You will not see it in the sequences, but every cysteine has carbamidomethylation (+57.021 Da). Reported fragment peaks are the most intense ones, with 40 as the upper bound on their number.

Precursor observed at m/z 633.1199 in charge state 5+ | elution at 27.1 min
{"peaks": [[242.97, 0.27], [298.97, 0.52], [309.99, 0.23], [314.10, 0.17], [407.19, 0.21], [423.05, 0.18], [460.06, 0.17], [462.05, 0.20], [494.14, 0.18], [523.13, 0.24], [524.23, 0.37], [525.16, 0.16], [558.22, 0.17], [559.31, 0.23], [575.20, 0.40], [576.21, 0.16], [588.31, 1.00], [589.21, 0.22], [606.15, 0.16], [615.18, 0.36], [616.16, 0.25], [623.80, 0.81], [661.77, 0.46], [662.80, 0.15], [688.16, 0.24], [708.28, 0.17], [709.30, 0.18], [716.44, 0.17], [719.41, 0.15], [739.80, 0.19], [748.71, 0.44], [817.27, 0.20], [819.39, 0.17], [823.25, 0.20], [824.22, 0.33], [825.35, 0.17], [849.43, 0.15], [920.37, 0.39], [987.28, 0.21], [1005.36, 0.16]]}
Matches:
#1 GLQYLLEKGDYKDNSDFGAPHPQVQSVR 99%
PTMs: none | Chemical formula: C140H213N39O45 | Calculated monoisotopic mass: 3160.5578 Da | Precursor mass error: +1.7 ppm | Matched intensity: 47% | Bonds covered: 12 of 27 | Protein's organism: Mus musculus
What each peak is:
y5 or y11^2 588.31
b3 298.97
y12^2 661.77
b5 575.20
b16^2 920.37
y9^2 524.23
b6 688.16
b10^2 559.31
y7^2 407.19
b7 817.27
b4 462.05
y20^3 739.80
b5-17 558.22
b14^2 819.39
b5 isotope 576.21
y13^2 719.41

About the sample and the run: The sample was obtained from Mus musculus. Protease used: trypsin. The experiment used LTQ Orbitrap Velos as its mass spectrometer. Fragments were measured at unit resolution, so match them within 0.5 m/z.